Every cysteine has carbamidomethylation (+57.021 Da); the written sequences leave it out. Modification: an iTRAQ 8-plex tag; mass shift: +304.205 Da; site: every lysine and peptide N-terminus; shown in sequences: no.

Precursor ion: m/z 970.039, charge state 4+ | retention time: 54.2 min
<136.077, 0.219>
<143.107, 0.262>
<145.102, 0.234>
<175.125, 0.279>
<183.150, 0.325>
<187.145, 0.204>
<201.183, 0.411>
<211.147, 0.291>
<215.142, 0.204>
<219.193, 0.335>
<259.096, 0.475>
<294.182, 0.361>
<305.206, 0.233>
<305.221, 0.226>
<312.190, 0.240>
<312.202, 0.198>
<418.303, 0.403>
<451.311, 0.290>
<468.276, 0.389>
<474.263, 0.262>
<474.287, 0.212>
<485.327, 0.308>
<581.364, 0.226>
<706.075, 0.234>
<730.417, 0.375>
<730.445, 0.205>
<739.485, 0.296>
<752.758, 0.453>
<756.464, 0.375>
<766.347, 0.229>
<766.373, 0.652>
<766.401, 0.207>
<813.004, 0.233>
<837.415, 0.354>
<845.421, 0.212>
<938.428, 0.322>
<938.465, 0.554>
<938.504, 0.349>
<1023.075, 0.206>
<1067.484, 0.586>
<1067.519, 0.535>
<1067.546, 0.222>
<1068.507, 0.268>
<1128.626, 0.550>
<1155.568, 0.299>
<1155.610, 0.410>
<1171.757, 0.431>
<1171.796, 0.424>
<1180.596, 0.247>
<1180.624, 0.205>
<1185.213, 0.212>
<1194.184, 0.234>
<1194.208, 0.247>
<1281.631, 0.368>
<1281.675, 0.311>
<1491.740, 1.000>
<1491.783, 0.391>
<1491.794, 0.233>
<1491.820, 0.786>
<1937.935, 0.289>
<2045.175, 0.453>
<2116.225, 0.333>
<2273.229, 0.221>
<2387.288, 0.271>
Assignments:
- y4, 474.263
- y6, 766.373
- y7, 837.415
- y8, 938.465
- y9, 1067.484
- y10, 1180.596
- y11, 1281.631
- y13, 1491.783
- b1, 418.303
- b4, 739.485
- b5, 1171.796
- b16-NH3(2+), 1128.626
- Imm-Y, 136.077
Proposed sequence: LLAHKPQNLSFGEAASLPLTIETAYEGLER (0.90)
Modifications: only the fixed ones | Chemical formula: C161[13C]14H282N44[15N]2O52 | Theoretical neutral mass: 3876.1247 Da | Cleavages seen: 11 of 29 | Observed mass: 3876.127 Da | Stretches of unproven order: L2-H4, P6-L17, P18-L19, Y25-E26, G27-R30

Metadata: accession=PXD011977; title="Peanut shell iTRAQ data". Sample species: Arachis hypogaea. Protein cleavage by trypsin. The instrument used was TripleTOF 5600.